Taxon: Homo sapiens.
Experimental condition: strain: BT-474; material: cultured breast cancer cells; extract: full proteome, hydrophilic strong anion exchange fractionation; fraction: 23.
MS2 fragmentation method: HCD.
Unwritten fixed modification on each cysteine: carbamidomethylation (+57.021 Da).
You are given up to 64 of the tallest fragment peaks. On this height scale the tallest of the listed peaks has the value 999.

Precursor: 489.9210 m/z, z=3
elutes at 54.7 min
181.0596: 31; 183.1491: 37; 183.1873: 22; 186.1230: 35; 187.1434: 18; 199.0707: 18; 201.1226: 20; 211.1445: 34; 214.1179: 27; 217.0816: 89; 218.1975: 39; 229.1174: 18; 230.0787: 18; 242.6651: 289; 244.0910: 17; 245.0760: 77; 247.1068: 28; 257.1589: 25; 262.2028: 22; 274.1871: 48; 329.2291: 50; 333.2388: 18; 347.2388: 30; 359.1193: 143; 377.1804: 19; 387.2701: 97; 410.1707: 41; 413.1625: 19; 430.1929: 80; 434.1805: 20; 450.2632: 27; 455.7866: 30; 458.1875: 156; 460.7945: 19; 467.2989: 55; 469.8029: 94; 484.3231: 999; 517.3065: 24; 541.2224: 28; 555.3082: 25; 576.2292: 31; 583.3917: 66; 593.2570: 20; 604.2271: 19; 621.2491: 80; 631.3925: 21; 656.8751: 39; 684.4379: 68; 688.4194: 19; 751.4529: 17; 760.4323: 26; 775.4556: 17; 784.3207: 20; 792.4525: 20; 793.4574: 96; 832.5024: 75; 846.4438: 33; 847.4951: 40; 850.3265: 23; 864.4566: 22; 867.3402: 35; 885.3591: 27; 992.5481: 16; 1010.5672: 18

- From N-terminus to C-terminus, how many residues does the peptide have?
  Number of residues: 12.

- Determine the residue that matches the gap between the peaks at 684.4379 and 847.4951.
  The gap is 163.0572, which matches tyrosine (Y), residue mass 163.0633.

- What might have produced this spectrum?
  #1 DENVYYTVPLVR | high

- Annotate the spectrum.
  183.1491 internal-PL-CO, 186.1230 internal-NV-CO, 201.1226 internal-TV, 211.1445 internal-PL, 214.1179 internal-NV, 217.0816 a_2, 242.6651 y_4 2+, 244.0910 internal-EN, 245.0760 b_2, 257.1589 y_2-NH3, 274.1871 y_2, 359.1193 b_3, 377.1804 internal-NVY, 387.2701 y_3, 430.1929 a_4, 458.1875 b_4, 467.2989 y_4-NH3, 484.3231 y_4, 583.3917 y_5, 593.2570 a_5, 604.2271 b_5-NH3, 621.2491 b_5, 684.4379 y_6, 784.3207 b_6, 847.4951 y_7, 885.3591 b_7, 992.5481 y_8-H2O, 1010.5672 y_8

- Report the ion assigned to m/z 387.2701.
  m/z 387.2701 corresponds to y_3, i.e. the last 3 residues (LVR), charge 1+.

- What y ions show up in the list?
  y2, y3, y4, y5, y6, y7 and y8.